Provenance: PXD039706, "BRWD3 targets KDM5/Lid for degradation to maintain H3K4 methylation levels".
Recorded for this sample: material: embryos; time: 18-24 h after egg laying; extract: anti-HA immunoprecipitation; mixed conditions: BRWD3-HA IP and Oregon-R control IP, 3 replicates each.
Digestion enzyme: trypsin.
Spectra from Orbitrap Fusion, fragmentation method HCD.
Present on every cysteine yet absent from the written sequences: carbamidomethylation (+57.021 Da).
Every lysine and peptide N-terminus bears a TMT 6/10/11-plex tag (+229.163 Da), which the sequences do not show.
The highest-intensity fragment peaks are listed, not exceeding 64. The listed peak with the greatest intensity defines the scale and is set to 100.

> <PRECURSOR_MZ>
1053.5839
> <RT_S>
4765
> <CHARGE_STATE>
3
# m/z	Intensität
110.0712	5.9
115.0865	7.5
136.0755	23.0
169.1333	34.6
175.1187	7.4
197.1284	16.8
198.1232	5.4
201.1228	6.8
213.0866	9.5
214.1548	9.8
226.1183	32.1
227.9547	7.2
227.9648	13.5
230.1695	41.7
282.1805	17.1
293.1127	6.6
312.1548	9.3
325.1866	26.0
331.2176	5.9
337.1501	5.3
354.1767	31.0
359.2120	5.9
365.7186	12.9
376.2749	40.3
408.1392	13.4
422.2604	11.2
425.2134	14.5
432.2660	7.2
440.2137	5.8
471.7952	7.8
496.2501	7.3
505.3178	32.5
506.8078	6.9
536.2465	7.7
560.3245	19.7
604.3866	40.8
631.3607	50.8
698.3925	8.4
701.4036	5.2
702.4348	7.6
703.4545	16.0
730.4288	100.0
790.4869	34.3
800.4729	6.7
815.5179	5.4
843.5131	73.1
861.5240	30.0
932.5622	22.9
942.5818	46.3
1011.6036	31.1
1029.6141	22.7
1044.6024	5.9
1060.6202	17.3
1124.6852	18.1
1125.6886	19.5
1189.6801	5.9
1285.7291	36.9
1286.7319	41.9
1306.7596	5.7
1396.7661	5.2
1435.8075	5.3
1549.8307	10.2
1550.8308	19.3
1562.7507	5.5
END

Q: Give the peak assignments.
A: imm(Y) at 136.0755, PV-CO internal at 169.1333, PV internal at 197.1284, QP-CO internal at 198.1232, SI internal at 201.1228, DP internal at 213.0866, QP internal at 226.1183, cleaved tag at 230.1695, YE internal at 293.1127, DPV internal at 312.1548, PVQ internal at 325.1866, b1 at 331.2176, QPQ internal at 354.1767, y1 at 376.2749, YED internal at 408.1392, y6-H2O^2 at 422.2604, PQQA internal at 425.2134, b2 at 432.2660, DPVQ internal at 440.2137, PQQAA internal at 496.2501, y2 at 505.3178, b3 at 560.3245, y3 at 604.3866, b4 at 631.3607, y11-H2O^2 at 698.3925, a5 at 702.4348, y4 at 703.4545, b5 at 730.4288, y5 at 790.4869, a6 at 815.5179, b6 at 843.5131, y6 at 861.5240, y7 at 932.5622, b7 at 942.5818, b8-H2O at 1011.6036, b8 at 1029.6141, y8 at 1060.6202, b9-H2O at 1124.6852, b9-H2O isotope at 1125.6886, y10 at 1285.7291, y10 isotope at 1286.7319, y11-NH3 at 1396.7661, b12 at 1549.8307

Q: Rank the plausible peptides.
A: TTQAVIVSIYEDPVQPQQAASVVEK
Posterior probability: 99%

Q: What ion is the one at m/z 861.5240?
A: m/z 861.5240, ion y6, the last 6 residues (ASVVEK), charge 1+.

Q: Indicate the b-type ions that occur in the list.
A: b1, b2, b3, b4, b5, b6, b7, b8 and b12.

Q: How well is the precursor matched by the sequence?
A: Theoretical m/z 1053.5832; mass error +0.7 ppm.

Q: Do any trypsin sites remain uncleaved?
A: None present.